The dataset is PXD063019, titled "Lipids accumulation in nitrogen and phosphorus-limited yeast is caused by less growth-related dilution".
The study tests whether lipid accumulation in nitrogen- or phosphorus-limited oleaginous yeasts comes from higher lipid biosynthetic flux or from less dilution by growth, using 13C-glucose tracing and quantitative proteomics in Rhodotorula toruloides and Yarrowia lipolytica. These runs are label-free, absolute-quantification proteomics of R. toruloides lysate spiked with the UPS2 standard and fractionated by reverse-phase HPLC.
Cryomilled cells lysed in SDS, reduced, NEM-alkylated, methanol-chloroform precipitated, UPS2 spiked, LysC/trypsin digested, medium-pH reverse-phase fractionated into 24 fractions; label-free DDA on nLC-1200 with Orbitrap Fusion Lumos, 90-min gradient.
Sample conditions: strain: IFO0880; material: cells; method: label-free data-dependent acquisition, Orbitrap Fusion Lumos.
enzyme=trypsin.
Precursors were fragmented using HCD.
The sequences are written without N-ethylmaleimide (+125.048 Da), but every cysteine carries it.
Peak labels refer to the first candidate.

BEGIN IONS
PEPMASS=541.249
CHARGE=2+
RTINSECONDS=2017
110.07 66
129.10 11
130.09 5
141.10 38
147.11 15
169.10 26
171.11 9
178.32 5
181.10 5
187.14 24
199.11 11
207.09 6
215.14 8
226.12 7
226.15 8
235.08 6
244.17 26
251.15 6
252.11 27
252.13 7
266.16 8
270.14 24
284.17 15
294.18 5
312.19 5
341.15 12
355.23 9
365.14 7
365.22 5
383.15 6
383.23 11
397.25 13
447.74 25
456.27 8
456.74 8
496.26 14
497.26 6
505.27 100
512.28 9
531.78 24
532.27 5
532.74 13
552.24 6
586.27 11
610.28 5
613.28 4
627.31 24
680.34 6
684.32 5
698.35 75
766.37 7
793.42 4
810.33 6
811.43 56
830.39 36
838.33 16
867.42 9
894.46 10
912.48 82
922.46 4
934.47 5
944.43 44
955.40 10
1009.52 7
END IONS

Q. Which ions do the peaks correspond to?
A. y1+ (147.11) | y2+ (244.17) | y5+ (586.27) | y7+ (830.39) | y8+ (944.43) | b2+ (252.11) | b3+ (383.15) | b6+ (610.28) | b7+ (838.33) | y1-H2O+ (129.10) | y1-NH3+ (130.09) | y2-H2O+ (226.15) | b2-NH3+ (235.08) | b3-H2O+ (365.14) | a7+ (810.33) | prec-NH3++ (532.74) | imm(H) (110.07)

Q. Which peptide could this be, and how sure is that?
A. HNMLGGCPK, 99%
Probable second peptide in the scan: APTLADDLHK (2+, m/z 540.79): b2+ (169.10) | b3+ (270.14) | y2+ (284.17) | b4+ (383.23) | y3+ (397.25) | y4+ (512.28) | y5+ (627.31) | b7+ (684.32) | y6+ (698.35) | y7+ (811.43) | y8+ (912.48) | b9+ (934.47) | y9+ (1009.52)